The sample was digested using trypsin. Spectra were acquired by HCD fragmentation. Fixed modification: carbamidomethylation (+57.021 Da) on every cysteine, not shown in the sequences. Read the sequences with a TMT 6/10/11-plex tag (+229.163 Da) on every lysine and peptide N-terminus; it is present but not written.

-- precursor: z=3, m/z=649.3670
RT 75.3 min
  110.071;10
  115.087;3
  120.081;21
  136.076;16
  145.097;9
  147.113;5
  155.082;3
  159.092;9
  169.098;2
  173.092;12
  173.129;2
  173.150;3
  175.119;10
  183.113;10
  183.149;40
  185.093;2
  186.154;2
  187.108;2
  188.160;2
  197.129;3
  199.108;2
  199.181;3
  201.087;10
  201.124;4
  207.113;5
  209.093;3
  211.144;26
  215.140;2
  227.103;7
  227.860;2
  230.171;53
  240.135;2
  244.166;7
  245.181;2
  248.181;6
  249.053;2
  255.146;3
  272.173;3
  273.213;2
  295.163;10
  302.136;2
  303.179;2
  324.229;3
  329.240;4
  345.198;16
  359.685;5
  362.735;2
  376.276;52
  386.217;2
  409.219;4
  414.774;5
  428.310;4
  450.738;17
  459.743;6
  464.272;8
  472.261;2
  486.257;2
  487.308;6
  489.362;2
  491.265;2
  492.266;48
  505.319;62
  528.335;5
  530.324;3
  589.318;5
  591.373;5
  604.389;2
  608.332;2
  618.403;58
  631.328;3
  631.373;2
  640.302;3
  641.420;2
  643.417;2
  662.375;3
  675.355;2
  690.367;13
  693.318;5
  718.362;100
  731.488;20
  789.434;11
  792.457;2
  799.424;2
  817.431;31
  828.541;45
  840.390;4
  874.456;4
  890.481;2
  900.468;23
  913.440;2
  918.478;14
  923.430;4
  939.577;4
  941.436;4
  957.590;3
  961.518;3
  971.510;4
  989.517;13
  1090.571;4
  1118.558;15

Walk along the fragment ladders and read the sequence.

The precursor appears at m/z 649.3670 with charge 3+; its neutral mass is 1945.079 Da.

The y-ion series, read from the C-terminus, with a start of 19.018 (water plus a proton):
y1 376.276: +357.258 = K(+229.16)
y2 505.319: +129.043 = E
y3 618.403: +113.084 = L/I
y4 731.488: +113.085 = L/I
y5 828.541: +97.053 = P
y6 957.590: +129.049 = E
Remainder from the last y ion to MH+: 988.50 = an unread stretch

The b series is read from the N-terminus and starts from a proton (1.007):
b1 345.198: +344.191 = D with the terminal +229.16
b2 492.266: +147.068 = F
b3 589.318: +97.052 = P
b4 718.362: +129.044 = E
b5 817.431: +99.069 = V
b6 918.478: +101.047 = T
b7 989.517: +71.039 = A
b8 1118.558: +129.041 = E

For the matched peptide, DFPEVTAEPLIEK, the calculated mass is 1945.081 Da. These steps cannot tell L from I.

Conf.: 0.99
Explained peaks: 120.081: F immonium; 145.097: internal TA-CO; 155.082: internal TA-H2O; 173.092: internal TA; 173.129: internal VT-CO; 183.113: internal VT-H2O; 183.149: internal PL-CO; 199.108: internal PE-CO; 201.087: internal AE; 201.124: internal VT; 209.093: internal PE-H2O; 211.144: internal PL; 227.103: internal PE; 230.171: intact tag; 302.136: internal TAE; 324.229: internal PLI; 345.198: b1; 376.276: y1; 414.774: y5++; 464.272: a2; 487.308: y2-H2O; 492.266: b2; 505.319: y2; 589.318: b3; 618.403: y3; 690.367: a4; 718.362: b4; 731.488: y4; 789.434: a5; 792.457: y12-H2O++; 799.424: b5-H2O; 817.431: b5; 828.541: y5; 890.481: a6; 900.468: b6-H2O; 918.478: b6; 939.577: y6-H2O; 957.590: y6; 961.518: a7; 971.510: b7-H2O; 989.517: b7; 1090.571: a8; 1118.558: b8